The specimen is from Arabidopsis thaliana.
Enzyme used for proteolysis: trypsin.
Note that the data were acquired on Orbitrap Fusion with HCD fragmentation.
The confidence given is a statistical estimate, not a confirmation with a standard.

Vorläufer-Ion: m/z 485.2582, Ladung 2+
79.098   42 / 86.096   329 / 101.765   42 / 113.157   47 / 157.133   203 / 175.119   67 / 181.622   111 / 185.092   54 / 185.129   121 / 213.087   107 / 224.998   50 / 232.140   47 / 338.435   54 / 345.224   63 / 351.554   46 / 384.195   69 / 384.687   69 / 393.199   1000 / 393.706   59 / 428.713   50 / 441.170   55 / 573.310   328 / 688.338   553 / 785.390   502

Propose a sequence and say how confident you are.
  IAPDNNIGR (confidence 99%)

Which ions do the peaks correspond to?
mz,ion
86.096,imm L/I
157.133,a2
175.119,y1
185.092,int PD-CO
185.129,b2
213.087,int PD
232.140,y2
345.224,y3
384.195,y7-H2O(2+)
384.687,y7-NH3(2+)
393.199,y7(2+)
428.713,y8(2+)
441.170,int PDNN
573.310,y5
688.338,y6
785.390,y7

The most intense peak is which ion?
m/z 393.199, ion y7(2+), the last 7 residues (PDNNIGR), charge 2+.

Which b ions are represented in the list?
b2.

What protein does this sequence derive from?
Eukaryotic translation initiation factor 3 subunit F (TIF3F1, O04202), residues 230 to 238 (other genes whose proteins hold it: 1).